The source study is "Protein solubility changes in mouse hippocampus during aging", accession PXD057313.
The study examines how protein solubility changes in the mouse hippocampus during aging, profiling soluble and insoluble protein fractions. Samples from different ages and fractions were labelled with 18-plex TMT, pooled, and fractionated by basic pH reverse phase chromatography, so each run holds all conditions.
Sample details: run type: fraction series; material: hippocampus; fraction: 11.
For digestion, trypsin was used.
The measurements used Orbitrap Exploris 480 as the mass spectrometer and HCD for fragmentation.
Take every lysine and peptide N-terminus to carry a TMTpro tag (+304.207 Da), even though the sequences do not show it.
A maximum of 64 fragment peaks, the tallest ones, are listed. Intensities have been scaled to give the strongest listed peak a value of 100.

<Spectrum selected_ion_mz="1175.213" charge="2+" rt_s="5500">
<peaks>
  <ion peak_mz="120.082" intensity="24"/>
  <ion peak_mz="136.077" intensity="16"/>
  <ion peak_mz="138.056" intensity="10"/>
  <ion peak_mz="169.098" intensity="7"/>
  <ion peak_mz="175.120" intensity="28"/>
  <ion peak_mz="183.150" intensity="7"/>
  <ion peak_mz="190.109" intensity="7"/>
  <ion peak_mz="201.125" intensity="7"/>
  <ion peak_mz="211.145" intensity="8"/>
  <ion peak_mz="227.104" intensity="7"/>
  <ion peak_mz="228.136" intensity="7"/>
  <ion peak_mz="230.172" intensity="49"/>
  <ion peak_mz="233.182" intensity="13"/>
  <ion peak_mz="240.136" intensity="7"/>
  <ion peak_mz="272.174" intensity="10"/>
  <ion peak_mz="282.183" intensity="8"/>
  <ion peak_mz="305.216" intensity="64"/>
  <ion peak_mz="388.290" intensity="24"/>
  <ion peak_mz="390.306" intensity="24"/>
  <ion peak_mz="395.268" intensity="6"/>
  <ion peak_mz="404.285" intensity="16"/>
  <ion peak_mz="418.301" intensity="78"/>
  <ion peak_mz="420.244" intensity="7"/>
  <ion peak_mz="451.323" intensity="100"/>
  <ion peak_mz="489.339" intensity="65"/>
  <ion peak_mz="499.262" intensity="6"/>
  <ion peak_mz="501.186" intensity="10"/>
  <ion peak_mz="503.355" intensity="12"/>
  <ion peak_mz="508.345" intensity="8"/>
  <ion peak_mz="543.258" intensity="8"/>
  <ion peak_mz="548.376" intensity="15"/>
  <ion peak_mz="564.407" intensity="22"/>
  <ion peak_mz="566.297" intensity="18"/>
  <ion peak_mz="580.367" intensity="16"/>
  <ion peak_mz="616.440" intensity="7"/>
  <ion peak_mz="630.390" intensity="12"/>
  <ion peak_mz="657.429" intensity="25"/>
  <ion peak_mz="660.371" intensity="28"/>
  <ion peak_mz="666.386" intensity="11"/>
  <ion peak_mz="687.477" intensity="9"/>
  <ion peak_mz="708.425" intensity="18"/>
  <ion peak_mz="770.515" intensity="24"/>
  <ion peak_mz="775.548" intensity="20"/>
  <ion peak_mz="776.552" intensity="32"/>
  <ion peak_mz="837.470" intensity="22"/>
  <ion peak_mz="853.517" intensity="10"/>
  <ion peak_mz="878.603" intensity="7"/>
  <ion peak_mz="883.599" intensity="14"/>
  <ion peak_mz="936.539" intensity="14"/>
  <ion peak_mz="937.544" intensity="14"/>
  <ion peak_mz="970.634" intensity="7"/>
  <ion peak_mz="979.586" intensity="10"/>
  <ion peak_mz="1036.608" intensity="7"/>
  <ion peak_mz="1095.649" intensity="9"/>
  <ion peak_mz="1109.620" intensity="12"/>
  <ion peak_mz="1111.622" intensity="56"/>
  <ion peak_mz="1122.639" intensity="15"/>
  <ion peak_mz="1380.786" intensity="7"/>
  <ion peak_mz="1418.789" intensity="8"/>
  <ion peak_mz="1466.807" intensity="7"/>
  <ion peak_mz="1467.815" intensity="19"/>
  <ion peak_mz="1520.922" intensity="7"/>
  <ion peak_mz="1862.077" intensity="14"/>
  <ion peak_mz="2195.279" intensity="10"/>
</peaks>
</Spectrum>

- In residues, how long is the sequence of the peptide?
  17 residues in total.

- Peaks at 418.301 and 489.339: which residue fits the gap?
  gap=71.038; residue=alanine (A); residue mass=71.037

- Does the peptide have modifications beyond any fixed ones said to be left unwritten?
  Negative.

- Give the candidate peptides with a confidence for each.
  IAPALISSGISVVEQEK
Confidence: 0.90

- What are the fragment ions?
  240.136	internal APA
282.183	internal PAL
305.216	cleaved tag
390.306	a1
395.268	internal PALI
418.301	b1
451.323	y1
489.339	b2
580.367	y2
657.429	b4
708.425	y3
770.515	b5
837.470	y4
883.599	b6
936.539	y5
937.544	y5 iso1
970.634	b7
1122.639	y7
1466.807	y11

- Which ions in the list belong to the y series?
  y1, y2, y3, y4, y5, y7 and y11.

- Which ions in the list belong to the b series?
  b1, b2, b4, b5, b6 and b7.

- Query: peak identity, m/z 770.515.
  The m/z 770.515 peak is b5, meaning the first 5 residues (IAPAL), charge 1+.

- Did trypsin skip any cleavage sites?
  No site was missed.